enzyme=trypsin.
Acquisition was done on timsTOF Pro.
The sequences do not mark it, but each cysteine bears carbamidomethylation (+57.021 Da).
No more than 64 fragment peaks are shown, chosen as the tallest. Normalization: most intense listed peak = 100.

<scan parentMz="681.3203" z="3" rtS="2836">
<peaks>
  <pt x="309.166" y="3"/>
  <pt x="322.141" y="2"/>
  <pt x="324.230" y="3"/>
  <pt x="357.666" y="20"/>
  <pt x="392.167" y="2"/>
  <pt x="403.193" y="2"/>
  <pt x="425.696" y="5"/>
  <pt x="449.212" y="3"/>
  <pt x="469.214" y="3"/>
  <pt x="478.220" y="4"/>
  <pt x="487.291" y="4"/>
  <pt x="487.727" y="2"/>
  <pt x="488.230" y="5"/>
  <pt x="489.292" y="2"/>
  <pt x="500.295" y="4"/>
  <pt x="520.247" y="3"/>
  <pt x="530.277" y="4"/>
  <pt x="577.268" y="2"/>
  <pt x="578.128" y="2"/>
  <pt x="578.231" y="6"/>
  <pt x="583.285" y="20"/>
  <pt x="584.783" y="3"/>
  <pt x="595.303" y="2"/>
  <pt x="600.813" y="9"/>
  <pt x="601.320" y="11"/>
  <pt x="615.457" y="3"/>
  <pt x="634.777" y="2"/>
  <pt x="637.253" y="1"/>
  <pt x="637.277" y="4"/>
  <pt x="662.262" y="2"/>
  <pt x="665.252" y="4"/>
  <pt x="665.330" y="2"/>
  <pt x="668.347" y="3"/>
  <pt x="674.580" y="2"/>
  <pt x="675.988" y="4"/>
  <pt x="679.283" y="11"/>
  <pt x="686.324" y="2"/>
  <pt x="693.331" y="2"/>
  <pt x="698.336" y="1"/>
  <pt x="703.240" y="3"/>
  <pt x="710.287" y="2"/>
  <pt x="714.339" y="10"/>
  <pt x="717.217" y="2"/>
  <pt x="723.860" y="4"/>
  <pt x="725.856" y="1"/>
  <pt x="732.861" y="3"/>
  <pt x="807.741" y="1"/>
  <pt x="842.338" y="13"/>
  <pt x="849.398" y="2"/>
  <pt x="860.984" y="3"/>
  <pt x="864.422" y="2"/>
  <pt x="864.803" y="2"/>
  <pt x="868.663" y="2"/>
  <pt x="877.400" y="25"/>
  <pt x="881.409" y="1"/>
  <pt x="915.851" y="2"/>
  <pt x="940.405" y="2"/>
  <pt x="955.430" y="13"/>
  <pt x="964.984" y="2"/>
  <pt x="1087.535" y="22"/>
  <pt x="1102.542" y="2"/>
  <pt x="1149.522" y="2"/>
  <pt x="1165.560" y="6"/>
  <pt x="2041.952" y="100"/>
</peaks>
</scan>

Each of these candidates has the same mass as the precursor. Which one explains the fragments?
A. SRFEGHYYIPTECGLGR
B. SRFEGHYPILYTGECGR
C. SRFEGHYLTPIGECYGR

B = SRFEGHYPILYTGECGR. b and y ions matched: 7 for A, 17 for B and 7 for C.

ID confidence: confident, 99%
Peak identities: 322.141 -> YTG internal, 357.666 -> b6^2, 392.167 -> y3, 469.214 -> y8-18^2, 478.220 -> y8^2, 487.291 -> YPIL internal, 487.727 -> b8^2, 520.247 -> b4, 577.268 -> b5, 578.231 -> y5, 583.285 -> y10^2, 600.813 -> b10^2, 601.320 -> b10^2+i, 662.262 -> y6-17, 679.283 -> y6, 714.339 -> b6, 723.860 -> b12-18^2, 732.861 -> b12^2, 842.338 -> y7, 849.398 -> a7, 877.400 -> b7, 955.430 -> y8, 1087.535 -> b9, 1165.560 -> y10, 2041.952 -> prec